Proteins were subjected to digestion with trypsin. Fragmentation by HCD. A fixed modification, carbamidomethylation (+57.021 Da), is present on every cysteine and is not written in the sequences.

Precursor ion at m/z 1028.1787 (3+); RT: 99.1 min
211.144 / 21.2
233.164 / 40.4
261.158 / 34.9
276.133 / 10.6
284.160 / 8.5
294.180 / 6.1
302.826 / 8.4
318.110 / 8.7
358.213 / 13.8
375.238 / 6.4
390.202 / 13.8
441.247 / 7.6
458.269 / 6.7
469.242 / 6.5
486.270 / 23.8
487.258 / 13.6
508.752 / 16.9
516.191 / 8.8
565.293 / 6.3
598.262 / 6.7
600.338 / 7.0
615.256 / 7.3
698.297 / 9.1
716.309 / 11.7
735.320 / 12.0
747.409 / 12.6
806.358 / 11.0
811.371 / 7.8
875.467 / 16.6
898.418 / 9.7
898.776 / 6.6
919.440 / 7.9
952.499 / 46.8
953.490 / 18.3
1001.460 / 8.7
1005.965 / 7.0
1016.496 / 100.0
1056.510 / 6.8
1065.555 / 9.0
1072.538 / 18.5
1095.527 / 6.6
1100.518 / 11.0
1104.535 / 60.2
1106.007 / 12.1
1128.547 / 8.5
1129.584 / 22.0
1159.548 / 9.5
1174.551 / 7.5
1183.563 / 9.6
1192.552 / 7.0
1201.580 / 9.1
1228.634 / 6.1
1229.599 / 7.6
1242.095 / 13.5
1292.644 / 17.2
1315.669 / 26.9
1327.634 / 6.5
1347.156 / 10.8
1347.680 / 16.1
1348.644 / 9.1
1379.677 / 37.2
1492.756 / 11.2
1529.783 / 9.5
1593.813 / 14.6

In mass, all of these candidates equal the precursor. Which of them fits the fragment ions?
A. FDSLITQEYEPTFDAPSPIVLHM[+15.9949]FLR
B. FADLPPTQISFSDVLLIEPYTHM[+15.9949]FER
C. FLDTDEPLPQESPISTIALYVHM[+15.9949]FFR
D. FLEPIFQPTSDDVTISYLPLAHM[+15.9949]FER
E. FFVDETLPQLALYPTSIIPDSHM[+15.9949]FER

(D)

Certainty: 0.99
Fragment annotation: 211.144 is internal PI | 233.164 is a2 | 261.158 is b2 | 276.133 is internal FQ | 358.213 is internal PIF | 390.202 is b3 | 469.242 is b4-H2O | 486.270 is internal PIFQ | 487.258 is b4 | 508.752 is y8 2+ | 516.191 is internal PTSDD | 565.293 is y9 2+ | 598.262 is y4 | 600.338 is b5 | 735.320 is y5 | 747.409 is b6 | 806.358 is y6 | 875.467 is b7 | 919.440 is y7 | 952.499 is y8-CH4SO | 1016.496 is y8 | 1072.538 is y19-CH4SO 2+ | 1095.527 is y19-H2O 2+ | 1104.535 is y19 2+ | 1129.584 is y9 | 1159.548 is y20-H2O 2+ | 1242.095 is y21 2+ | 1292.644 is y10 | 1315.669 is y11-CH4SO | 1347.156 is y23 2+ | 1379.677 is y11 | 1492.756 is y12 | 1593.813 is y13